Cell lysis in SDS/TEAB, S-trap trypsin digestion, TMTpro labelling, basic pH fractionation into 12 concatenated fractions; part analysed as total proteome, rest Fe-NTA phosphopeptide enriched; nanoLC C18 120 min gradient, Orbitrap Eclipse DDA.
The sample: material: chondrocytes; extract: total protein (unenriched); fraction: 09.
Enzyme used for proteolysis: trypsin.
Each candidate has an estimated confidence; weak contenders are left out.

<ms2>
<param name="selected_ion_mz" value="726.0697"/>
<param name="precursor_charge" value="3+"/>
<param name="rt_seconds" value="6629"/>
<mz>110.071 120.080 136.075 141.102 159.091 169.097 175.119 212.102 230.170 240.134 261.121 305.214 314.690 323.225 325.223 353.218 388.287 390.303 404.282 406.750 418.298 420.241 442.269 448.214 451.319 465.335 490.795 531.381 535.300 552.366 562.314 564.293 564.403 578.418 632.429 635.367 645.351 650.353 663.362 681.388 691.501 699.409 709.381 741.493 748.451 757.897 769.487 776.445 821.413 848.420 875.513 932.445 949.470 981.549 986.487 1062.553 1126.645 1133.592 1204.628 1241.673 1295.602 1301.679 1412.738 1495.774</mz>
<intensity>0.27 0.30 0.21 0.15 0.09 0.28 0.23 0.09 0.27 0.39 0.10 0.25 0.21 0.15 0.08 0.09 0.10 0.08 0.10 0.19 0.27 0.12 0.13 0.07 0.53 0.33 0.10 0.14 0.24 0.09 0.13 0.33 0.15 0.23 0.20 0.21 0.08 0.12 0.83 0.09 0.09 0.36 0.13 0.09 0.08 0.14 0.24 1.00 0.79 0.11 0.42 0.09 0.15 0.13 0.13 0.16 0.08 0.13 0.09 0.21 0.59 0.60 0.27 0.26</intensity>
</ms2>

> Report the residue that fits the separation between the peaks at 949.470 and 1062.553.
A gap of 113.083 fits leucine or isoleucine (L/I), residue mass 113.084.

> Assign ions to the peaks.
136.075 [imm(Y)]; 175.119 [y1]; 240.134 [int. PAA]; 305.214 [whole tag]; 353.218 [int. PAAL]; 420.241 [b1]; 448.214 [y4]; 564.293 [b3]; 635.367 [a4]; 645.351 [b4-H2O]; 663.362 [b4]; 748.451 [a5]; 776.445 [b5]; 821.413 [y7]; 875.513 [b6]; 932.445 [y8-NH3]; 949.470 [y8]; 1062.553 [y9]; 1133.592 [y10]; 1204.628 [y11]; 1301.679 [y12]

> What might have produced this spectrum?
(+304.21)-DGSVLVPAALQPYLGTDR 99%

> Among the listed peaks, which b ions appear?
b1, b3, b4, b5 and b6.